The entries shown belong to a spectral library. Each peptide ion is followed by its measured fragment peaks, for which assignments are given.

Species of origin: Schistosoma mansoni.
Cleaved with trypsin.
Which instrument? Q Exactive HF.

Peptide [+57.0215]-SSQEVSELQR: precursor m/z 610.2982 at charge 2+
86.097;9 <imm(L/I)>,
88.971;2,
99.055;3,
101.071;22 <imm(Q)>,
110.071;3,
112.607;3,
129.102;7,
130.086;3,
136.075;3,
141.066;4,
141.102;6,
147.113;4,
158.092;4 <y1-NH3>,
159.076;6,
175.119;19 <y1>,
186.087;13,
187.071;13,
196.072;6,
197.128;2,
201.033;4,
204.097;5 <a2>,
214.082;6 <b2-H2O>,
215.139;2,
216.098;4 <int SQ>,
232.092;9 <b2>,
233.124;20,
241.081;2,
258.108;5 <int QE>,
286.151;4 <y2-NH3>,
286.357;2,
303.177;5 <y2>,
355.070;7,
360.151;5 <b3>,
386.699;2,
394.925;4,
394.979;6,
395.023;11,
395.051;10,
395.075;3,
399.237;4 <y3-NH3>,
416.262;16 <y3>,
427.145;4,
442.336;3,
463.213;5,
483.429;3,
485.750;4 <y8-H2O 2+>,
489.194;10 <b4>,
511.820;3,
513.253;3,
545.304;6 <y4>,
632.334;91 <y5>,
660.319;10,
731.403;60 <y6>,
759.308;5,
842.434;6 <y7-H2O>,
860.446;100 <y7>,
860.531;4,
885.260;6,
924.065;4,
949.149;5,
971.480;19 <y8-NH3>,
988.506;68 <y8>,
1058.516;7 <y9-NH3>,
1075.535;16 <y9>
Conf.: probable